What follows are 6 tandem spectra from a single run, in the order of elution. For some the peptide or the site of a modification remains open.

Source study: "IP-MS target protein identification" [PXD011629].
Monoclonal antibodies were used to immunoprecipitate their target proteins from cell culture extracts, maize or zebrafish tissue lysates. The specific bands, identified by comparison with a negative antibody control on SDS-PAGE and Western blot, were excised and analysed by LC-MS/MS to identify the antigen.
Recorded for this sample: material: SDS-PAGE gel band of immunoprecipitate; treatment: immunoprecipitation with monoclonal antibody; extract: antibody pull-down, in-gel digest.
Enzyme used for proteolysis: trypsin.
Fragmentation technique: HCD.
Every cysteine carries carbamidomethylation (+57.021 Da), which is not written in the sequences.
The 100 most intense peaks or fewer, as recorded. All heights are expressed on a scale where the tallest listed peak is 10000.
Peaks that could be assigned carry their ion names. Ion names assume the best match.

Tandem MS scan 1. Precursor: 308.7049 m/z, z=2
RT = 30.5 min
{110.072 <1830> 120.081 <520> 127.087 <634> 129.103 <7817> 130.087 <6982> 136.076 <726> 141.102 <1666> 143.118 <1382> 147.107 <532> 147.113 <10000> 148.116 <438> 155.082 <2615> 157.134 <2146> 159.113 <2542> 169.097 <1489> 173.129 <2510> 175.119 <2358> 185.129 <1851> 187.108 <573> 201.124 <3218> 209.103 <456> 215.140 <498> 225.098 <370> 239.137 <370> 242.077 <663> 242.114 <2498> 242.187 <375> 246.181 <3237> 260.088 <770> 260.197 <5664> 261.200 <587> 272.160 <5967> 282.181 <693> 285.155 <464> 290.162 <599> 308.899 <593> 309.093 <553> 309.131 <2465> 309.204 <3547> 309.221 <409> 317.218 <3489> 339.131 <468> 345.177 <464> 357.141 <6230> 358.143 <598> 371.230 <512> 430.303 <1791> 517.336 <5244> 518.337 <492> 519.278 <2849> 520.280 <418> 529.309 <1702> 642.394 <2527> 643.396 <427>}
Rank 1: no reliable match

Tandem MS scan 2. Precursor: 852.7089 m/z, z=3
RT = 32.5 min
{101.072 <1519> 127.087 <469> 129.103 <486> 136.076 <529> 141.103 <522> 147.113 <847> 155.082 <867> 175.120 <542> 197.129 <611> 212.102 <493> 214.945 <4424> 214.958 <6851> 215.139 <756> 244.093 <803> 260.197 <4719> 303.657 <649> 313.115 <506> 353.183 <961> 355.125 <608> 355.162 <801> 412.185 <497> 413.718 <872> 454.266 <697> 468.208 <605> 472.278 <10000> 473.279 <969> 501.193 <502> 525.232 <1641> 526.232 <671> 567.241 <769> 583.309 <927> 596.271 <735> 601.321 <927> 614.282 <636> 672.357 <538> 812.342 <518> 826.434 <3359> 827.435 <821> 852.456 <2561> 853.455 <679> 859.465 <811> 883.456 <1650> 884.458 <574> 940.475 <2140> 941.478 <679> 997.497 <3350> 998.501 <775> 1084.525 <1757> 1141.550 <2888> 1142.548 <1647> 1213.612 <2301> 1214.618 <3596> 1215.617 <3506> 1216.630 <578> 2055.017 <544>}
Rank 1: no peptide assigned

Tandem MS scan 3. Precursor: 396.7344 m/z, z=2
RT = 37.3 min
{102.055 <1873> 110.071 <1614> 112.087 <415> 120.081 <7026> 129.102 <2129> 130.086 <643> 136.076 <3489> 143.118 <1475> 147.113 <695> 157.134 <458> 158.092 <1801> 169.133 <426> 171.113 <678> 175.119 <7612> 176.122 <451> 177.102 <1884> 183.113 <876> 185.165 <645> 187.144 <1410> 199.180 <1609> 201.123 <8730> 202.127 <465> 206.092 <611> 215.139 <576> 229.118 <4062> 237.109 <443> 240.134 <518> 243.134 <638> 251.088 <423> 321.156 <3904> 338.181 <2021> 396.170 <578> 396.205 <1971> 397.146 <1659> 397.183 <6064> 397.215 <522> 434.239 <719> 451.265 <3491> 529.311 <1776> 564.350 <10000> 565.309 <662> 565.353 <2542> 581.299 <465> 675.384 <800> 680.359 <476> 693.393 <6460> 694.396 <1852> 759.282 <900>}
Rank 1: unassigned

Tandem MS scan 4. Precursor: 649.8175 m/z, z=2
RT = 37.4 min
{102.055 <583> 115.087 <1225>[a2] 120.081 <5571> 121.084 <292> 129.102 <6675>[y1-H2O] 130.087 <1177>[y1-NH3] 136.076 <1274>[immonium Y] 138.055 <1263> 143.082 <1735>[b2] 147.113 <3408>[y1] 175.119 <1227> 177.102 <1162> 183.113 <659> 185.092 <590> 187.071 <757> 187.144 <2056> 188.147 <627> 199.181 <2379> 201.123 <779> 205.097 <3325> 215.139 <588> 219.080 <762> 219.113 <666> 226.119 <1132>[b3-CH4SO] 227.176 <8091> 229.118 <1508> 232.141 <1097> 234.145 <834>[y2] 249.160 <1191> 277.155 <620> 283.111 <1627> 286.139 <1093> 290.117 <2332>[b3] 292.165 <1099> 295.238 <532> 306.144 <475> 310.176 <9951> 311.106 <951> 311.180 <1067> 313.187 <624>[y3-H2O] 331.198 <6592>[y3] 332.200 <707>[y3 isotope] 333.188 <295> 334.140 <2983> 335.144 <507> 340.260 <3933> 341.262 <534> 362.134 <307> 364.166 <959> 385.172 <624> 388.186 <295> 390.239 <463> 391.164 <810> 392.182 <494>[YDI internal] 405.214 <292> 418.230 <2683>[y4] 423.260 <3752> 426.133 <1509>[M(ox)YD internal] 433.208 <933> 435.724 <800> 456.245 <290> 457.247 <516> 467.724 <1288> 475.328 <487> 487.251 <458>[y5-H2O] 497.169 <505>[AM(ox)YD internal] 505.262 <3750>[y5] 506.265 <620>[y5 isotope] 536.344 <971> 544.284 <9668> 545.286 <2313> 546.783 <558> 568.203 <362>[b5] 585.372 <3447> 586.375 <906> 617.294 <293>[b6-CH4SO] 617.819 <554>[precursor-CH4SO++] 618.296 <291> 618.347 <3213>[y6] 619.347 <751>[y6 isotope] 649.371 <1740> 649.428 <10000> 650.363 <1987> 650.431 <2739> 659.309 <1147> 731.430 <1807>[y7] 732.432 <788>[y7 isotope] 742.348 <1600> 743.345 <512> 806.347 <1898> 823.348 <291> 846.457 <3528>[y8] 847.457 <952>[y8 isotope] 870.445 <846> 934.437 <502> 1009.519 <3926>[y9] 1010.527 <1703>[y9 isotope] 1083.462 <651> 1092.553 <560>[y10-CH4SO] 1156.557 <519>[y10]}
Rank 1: AAM(ox)YDIISSPSK
Est. probability: 0.99
Monoisotopic mass: 1297.6224 Da | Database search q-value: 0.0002 | From protein: Nipped-B-like protein (NIPBL, Q6KC79) | Order taken from the database: none

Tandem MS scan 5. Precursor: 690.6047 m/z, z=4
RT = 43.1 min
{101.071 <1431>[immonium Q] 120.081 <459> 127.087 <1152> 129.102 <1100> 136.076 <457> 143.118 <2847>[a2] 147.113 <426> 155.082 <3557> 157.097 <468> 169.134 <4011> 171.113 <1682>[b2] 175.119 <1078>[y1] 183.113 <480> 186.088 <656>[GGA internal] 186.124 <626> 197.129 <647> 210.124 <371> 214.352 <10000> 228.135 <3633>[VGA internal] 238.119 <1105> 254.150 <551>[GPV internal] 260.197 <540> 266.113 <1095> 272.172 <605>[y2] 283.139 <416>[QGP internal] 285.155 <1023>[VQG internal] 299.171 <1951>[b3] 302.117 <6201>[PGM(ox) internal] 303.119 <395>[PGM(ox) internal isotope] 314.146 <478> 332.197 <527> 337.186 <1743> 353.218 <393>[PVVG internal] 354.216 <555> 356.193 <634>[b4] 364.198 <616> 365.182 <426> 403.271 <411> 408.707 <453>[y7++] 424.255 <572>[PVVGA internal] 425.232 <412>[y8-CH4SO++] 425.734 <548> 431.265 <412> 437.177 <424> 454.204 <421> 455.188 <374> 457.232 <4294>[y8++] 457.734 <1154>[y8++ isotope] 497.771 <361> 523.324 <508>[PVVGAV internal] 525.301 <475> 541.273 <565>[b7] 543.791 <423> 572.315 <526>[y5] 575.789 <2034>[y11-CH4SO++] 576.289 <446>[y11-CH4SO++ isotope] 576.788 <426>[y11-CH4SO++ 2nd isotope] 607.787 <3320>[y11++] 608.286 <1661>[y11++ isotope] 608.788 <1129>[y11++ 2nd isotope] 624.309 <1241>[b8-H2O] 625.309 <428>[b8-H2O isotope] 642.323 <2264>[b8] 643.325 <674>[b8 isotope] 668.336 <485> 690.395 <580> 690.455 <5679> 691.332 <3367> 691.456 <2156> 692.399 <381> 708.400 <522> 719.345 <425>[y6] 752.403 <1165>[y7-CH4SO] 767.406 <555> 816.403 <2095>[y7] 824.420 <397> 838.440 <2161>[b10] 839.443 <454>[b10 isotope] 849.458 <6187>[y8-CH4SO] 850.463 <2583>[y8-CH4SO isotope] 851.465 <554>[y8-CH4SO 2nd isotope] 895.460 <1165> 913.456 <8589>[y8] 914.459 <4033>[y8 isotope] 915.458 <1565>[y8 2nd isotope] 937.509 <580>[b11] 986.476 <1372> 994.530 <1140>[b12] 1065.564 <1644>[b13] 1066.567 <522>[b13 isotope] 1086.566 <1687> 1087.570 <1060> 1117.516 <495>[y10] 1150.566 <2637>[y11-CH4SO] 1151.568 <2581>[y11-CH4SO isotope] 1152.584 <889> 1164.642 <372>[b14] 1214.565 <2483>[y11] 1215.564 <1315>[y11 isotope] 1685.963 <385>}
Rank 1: AVQGGGATPVVGAVQGPVPGM(ox)PPM(ox)TQAPR
Est. probability: 0.99
Monoisotopic mass: 2758.3895 Da | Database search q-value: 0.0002 | From protein: U1 small nuclear ribonucleoprotein A (SNRPA, P09012) | Order taken from the database: A1-V2, G5-A7, P9-V10, Q15-V18, G20-M21, T25-A27

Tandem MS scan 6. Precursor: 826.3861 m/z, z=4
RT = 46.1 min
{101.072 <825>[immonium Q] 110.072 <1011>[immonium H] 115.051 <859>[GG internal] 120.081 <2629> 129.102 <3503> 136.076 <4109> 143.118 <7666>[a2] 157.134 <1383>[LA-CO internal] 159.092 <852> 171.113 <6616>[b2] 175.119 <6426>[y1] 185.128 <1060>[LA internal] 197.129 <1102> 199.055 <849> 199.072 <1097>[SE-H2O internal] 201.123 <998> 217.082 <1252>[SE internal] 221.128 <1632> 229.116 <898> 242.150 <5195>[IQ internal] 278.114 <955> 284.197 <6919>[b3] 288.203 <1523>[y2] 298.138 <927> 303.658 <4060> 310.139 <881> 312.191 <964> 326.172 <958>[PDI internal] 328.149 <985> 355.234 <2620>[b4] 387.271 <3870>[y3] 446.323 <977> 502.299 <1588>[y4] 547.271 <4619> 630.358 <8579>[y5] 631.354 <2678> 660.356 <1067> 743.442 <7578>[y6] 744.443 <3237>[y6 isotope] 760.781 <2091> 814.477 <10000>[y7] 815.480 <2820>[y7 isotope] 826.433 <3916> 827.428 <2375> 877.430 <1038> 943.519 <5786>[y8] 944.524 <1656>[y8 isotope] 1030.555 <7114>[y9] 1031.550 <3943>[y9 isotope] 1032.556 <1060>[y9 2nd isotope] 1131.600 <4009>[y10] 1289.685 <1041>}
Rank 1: AVLASM(ox)DNENM(ox)HTPDIGGQGTTSEAIQDVIR
Est. probability: 0.90
Monoisotopic mass: 3301.5191 Da | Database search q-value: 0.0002 | From protein: Isocitrate dehydrogenase [NAD] subunit gamma, mitochondrial (IDH3G, P51553) | Order taken from the database: A1-V2, S5-T21